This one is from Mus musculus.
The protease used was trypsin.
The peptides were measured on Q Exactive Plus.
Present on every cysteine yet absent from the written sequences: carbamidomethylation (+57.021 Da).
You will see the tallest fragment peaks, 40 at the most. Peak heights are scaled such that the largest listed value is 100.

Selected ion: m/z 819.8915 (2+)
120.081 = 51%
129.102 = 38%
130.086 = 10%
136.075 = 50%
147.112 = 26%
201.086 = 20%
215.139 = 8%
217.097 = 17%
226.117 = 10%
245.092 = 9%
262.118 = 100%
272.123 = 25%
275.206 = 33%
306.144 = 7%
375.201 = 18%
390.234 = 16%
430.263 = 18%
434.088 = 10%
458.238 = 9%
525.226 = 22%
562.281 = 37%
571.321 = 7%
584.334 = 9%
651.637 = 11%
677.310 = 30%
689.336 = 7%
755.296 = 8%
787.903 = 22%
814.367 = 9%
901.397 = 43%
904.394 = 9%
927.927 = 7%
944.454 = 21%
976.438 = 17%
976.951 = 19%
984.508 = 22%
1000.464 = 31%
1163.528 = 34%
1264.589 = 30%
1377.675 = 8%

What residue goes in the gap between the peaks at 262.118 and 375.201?
The spacing of 113.083 matches leucine or isoleucine (L/I), whose residue mass is 113.084.

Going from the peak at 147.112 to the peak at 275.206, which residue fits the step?
The peaks are 128.094 apart, matching lysine (K) with residue mass 128.095.

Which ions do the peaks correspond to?
120.081: immonium F; 129.102: y1-H2O; 130.086: y1-NH3; 136.075: immonium Y; 147.112: y1; 215.139: internal LT; 245.092: b2-NH3; 262.118: b2; 275.206: y2; 375.201: b3; 390.234: y3; 458.238: b4-H2O; 562.281: y5; 677.310: y6; 689.336: y12^2+; 814.367: y7; 901.397: y8; 944.454: b8-H2O; 1000.464: y9; 1163.528: y10; 1264.589: y11

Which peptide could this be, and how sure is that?
1. FNLTYVSHDGDDKK (confidence 99%)